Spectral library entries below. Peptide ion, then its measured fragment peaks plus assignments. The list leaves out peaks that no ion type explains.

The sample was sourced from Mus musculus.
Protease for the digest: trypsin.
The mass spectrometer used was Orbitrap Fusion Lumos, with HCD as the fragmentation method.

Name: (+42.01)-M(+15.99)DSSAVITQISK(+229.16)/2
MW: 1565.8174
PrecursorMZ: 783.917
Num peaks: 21
190.053 91 b1
203.066 7 internal DS
230.113 8 internal TQ
230.170 44 cleaved tag
305.080 50 b2
364.117 16 a3
374.101 10 b3-H2O
376.276 55 y1
392.112 64 b3
461.134 44 b4-H2O
463.307 100 y2
479.144 9 b4
532.170 73 b5-H2O
550.181 19 b5
576.391 52 y3
649.249 11 b6
687.424 8 y4-NH3
704.450 26 y4
805.497 71 y5
918.580 51 y6
1017.648 14 y7
Est. probability: 0.99